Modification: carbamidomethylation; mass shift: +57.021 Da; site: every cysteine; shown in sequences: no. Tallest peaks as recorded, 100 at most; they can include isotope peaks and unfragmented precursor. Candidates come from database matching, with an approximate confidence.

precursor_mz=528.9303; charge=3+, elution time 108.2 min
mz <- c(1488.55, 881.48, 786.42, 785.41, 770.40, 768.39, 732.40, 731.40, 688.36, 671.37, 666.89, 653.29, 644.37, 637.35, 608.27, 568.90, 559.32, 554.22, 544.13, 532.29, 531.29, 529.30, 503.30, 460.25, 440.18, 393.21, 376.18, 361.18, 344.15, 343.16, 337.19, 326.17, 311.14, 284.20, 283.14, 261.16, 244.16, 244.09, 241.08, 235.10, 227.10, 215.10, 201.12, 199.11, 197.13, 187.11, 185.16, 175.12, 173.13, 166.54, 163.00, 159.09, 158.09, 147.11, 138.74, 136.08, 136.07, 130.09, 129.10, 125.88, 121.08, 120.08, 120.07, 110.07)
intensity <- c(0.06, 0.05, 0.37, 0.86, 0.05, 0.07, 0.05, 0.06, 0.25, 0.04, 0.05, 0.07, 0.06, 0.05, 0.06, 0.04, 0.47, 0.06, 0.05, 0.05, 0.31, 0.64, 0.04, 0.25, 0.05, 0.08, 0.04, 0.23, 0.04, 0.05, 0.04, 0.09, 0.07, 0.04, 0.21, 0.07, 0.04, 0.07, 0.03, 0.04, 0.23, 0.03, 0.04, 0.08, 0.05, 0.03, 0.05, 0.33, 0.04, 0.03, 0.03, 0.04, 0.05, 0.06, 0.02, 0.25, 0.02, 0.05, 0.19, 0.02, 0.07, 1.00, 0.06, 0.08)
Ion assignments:
* 120.08 = immonium F
* 121.08 = immonium F iso1
* 136.08 = immonium Y
* 158.09 = y1-NH3
* 175.12 = y1
* 199.11 = internal PE-CO
* 227.10 = internal PE
* 244.09 = internal EN
* 283.14 = a2
* 311.14 = b2
* 326.17 = internal PEV
* 343.16 = internal ENV
* 344.15 = y3-NH3
* 361.18 = y3
* 393.21 = y7^2
* 440.18 = b3
* 460.25 = y4
* 554.22 = b4
* 559.32 = y5
* 653.29 = b5
* 688.36 = y6
* 768.39 = y7-NH3
* 785.41 = y7
* 786.42 = y7 iso1
Peptide call: FYENVFPEVVGER
Confidence in the match: almost certain, 99%
Mods: none
Formula: C74H105N17O22
Cleavages seen: 10 of 12
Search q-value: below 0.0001
Protein match: Uncharacterized protein (MEDL_47722, A0A8S3TN38)
Protein positions: 625-637
Residues the ladder does not order: F1-Y2, G11-E12

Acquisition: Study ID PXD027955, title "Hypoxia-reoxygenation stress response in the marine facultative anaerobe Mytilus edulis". The sample is from Mytilus edulis. The sample: material: digestive gland mitochondria; extract: phosphoprotein enrichment; treatment: normoxic control. The digesting enzyme was trypsin. Recorded on Q Exactive.